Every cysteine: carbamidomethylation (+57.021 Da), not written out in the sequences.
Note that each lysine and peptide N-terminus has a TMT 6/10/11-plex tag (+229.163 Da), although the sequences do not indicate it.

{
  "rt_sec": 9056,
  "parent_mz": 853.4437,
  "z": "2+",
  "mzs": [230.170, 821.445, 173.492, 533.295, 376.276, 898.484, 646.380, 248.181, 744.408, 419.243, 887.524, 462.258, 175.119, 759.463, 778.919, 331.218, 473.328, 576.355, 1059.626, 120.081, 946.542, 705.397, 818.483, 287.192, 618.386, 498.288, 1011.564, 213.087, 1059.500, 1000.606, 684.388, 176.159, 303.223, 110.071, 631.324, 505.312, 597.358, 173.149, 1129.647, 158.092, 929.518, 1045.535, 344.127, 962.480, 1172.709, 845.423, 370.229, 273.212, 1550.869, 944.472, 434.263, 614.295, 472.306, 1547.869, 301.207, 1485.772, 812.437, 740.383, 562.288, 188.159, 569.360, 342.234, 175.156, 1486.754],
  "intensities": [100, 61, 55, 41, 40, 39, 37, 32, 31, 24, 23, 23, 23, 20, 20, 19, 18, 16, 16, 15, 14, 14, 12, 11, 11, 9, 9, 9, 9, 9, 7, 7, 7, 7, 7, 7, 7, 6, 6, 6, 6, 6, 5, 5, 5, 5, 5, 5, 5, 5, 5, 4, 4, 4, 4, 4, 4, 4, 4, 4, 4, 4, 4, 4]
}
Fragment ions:
- 158.092: y1-NH3
- 175.119: y1
- 230.170: tag ion
- 287.192: b1
- 370.229: b2-CH4SO
- 419.243: y3
- 498.288: b3-CH4SO
- 562.288: b3
- 597.358: b4-CH4SO
- 614.295: y5-NH3
- 631.324: y5
- 684.388: b5-CH4SO
- 744.408: y6
- 821.445: p-CH4SO^2+
- 898.484: b7-CH4SO
- 944.472: b7-H2O
- 962.480: b7
- 1011.564: b8-CH4SO
- 1045.535: y9
What it could be:
* GM[+15.9949]QVSVDIPDMLR: 0.90
PTMs: oxidation on M2; Elemental formula: C69[13C]4H125N18[15N]O23S2; Precursor error: -0.8 ppm; Cleavages seen: 7 of 12; Residues whose order the peaks leave open: M2-Q3, S5-D7, P9-D10, M11-L12
Likely co-fragmented peptide: TMAILQIEAEK/2 at m/z 853.00, with y1 376.276, b2 462.258, b3 533.295, y3 576.355, b4 646.380, y4 705.397, b5 759.463, y5 818.483, b6 887.524, y6 946.542, b7 1000.606, y7 1059.626, b8 1129.647, y8 1172.709

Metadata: Sample: Sus scrofa domesticus. Experimental condition: strain: Large White; material: myocardial tissue. For digestion, trypsin was used. Fragmentation by HCD; spectra measured on Orbitrap Fusion.